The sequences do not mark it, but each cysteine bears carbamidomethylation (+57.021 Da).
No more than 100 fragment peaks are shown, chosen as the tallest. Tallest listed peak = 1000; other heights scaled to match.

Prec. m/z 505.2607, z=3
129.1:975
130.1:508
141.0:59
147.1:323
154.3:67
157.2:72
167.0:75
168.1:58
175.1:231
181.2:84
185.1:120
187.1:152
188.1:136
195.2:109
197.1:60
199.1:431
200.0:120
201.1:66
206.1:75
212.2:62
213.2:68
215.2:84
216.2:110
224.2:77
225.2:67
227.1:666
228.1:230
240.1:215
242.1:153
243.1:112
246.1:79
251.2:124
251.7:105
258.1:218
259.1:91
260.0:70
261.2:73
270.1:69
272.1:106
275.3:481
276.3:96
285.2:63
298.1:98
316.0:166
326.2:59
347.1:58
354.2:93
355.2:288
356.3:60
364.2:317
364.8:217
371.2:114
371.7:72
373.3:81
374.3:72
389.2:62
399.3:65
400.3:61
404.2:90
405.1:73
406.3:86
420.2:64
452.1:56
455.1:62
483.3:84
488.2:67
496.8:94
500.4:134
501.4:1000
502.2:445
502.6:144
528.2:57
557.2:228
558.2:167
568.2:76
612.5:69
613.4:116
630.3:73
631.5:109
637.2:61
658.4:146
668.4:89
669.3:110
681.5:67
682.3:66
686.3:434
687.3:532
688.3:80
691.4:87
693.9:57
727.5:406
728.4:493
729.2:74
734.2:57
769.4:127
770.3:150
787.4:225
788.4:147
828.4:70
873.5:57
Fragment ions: y1 (147.1), y2 (275.3), y3 (404.2), y4 (501.4), y5 (630.3), y6 (727.5), y6++ (364.2), y7 (828.4), b2 (242.1), b3 (371.2), b4 (500.4), b5 (557.2), b6 (686.3), b7 (787.4), y1-H2O (129.1), b2-H2O (224.2), b3-NH3 (354.2), y4-H2O or b4-NH3 (483.3), y4 13C (502.2), b7 13C (788.4)
Possible peptides:
1) KLEEGETPEPEKK (99%)
Mods: none
Elemental formula: C65H108N16O25
Monoisotopic mass: 1512.7672 Da
Intensity explained: 37%
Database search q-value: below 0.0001
Protein: 40S ribosomal protein S8 (AB1Y20_020373, A0AB34JWR5)
Protein positions: 127-139
Protein's organism: Prymnesium parvum
Observed mass: 1512.760 Da

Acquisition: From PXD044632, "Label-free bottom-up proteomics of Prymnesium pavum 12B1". Taxonomy: Prymnesium parvum. Experimental condition: strain: 12B1; material: lyophilized cell pellet; extract: tryptic peptides (urea/SDS lysate). Protease: trypsin. Fragmentation: HCD; instrument: Orbitrap Fusion. Expect fragment mass errors of up to 0.5 m/z.